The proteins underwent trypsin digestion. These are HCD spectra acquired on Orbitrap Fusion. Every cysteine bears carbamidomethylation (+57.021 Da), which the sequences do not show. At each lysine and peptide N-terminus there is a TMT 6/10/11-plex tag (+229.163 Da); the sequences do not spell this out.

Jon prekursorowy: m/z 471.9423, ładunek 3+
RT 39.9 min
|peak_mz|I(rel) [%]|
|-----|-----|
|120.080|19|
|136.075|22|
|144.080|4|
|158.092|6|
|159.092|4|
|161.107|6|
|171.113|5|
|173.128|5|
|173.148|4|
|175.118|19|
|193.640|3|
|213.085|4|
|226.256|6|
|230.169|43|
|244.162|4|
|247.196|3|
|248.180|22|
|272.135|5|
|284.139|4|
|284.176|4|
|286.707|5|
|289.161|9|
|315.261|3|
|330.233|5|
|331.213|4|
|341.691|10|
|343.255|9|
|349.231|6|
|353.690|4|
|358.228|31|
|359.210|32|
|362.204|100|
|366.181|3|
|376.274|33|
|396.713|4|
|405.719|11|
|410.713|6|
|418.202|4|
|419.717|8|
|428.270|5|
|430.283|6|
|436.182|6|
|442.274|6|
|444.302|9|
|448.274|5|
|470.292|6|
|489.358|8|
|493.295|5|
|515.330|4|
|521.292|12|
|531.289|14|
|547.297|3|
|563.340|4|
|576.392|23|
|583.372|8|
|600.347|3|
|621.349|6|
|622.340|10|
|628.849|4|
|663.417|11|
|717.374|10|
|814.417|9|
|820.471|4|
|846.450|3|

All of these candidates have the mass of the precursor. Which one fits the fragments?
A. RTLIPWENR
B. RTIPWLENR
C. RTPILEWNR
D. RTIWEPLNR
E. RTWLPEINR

B
In terms of matched b and y ions, the counts are 7 for A, 11 for B, 8 for C, 6 for D and 7 for E.

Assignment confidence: near certain, 99%
Marked peaks:
- 158.092: y1-NH3
- 159.092: immonium W
- 175.118: y1
- 193.640: b1²⁺
- 230.169: cleaved tag
- 244.162: b2²⁺
- 272.135: y2-NH3
- 289.161: y2
- 349.231: b4²⁺
- 418.202: y3
- 442.274: b5²⁺
- 470.292: b2-NH3
- 531.289: y4
- 563.340: b7²⁺
- 583.372: b3-NH3
- 717.374: y5
- 814.417: y6